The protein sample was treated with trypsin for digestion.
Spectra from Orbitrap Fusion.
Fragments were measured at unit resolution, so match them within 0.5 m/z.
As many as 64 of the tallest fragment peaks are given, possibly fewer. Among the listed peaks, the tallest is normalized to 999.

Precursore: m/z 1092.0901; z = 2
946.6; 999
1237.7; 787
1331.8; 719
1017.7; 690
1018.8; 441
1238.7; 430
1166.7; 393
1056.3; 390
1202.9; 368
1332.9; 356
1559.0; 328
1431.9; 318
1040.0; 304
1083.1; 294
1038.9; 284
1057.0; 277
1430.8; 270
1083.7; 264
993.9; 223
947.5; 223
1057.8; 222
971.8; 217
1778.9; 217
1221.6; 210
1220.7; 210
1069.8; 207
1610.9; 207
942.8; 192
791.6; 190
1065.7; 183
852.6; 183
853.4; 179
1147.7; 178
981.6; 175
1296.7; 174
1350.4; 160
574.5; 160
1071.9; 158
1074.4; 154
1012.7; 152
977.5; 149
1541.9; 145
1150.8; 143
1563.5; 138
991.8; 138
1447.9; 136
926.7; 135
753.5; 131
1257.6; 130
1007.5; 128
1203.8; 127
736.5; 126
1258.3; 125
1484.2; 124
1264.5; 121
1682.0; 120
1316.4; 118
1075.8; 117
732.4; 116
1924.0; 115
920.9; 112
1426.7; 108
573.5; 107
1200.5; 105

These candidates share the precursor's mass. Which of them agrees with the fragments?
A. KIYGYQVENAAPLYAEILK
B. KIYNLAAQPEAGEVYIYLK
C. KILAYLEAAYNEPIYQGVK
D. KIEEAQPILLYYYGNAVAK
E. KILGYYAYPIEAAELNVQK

Option A. Matched b and y ions per candidate: 19 for A, 4 for B, 2 for C, 3 for D and 4 for E.

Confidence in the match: 99%
Fragment annotation: y5 573.5; y8 946.6; y9 1017.7; y11 1202.9; y12 1331.8; y13 1430.8; y14 1559.0; y16 1778.9; y17++ 971.8; b6 753.5; b7 852.6; b8 981.6; b10 1166.7; b11 1237.7; b13 1447.9; b14 1610.9; b15 1682.0; y14-NH3 1541.9; b11-NH3 1220.7; y6 or b6-NH3 736.5; p-H2O++ 1083.1; y8 M+1 947.5; y9 M+1 1018.8; y11 M+1 1203.8; b11 M+1 1238.7; y12 M+1 1332.9